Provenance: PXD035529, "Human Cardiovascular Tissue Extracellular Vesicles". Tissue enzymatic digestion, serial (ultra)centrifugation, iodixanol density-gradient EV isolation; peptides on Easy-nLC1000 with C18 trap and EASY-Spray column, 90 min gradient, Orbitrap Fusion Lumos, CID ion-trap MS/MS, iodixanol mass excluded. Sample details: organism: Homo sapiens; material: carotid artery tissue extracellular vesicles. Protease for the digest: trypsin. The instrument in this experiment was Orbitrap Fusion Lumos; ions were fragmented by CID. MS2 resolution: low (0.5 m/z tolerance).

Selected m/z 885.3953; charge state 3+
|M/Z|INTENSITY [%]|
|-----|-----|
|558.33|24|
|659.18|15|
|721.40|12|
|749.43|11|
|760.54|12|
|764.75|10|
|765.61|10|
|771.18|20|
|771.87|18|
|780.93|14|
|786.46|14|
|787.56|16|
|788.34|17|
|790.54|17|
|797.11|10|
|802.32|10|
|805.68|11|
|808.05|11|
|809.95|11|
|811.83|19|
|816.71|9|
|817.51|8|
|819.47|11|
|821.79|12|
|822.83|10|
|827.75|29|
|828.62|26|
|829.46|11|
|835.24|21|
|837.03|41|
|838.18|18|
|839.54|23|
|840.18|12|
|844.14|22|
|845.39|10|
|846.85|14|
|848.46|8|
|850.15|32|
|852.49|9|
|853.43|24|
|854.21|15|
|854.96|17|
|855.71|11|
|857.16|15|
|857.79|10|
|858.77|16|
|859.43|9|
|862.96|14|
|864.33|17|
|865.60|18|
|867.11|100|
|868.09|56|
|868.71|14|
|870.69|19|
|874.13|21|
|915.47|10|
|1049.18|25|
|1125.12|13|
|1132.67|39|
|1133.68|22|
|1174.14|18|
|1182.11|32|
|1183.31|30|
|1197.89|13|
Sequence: M[Dioxidation]QVDQEEPHVEEQQQQTPAENK, 35%; alternatively another sequence or form, 65%
Measured neutral mass: 2653.164 Da
Ion assignments:
| m/z | ion |
|---|---|
| 558.33 | y5 |
| 659.18 | y6 |
| 787.56 | y7 |
| 870.69 | b14²⁺ |
| 915.47 | y8 |
| 1049.18 | b17²⁺ |
| 1132.67 | y19²⁺ |
| 1182.11 | y20²⁺ |